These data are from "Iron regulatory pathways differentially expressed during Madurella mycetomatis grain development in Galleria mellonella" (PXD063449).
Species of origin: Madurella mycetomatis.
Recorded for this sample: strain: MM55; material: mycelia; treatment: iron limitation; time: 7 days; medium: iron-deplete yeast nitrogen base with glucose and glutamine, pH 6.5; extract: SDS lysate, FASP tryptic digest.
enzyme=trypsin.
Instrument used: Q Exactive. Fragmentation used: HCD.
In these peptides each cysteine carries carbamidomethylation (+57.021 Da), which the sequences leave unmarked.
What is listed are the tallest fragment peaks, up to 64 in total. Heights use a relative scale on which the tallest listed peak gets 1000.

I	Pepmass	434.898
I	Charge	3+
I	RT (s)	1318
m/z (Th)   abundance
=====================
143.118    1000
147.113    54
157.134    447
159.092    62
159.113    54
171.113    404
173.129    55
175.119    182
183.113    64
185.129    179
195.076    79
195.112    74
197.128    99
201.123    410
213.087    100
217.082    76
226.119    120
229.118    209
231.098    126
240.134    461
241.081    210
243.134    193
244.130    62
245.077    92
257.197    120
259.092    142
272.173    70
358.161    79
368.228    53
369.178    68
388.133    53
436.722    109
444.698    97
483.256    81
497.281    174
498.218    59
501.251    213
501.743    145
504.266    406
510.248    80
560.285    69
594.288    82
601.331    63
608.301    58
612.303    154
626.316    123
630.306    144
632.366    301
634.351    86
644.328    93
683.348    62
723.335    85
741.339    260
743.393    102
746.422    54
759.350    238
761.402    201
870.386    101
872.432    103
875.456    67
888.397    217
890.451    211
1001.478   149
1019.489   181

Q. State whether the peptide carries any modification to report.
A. Nope.

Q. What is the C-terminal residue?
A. The residue is leucine or isoleucine (L/I).

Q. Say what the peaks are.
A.
- y4, 504.266
- y5 +K, 632.366
- y6 +E, 761.402
- y7 +E, 890.451
- y8 +E, 1019.489
- y8++, 510.248
- b2 +LA, 185.129
- y2-H2O, 243.134
- y3-H2O, 358.161
- y6-H2O, 743.393
- y7-H2O, 872.432
- y7-H2O++, 436.722
- y8-H2O, 1001.478
- a2, 157.134
- internal EEE, 388.133

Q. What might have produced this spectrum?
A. LAVEEEKKDEL [0.99]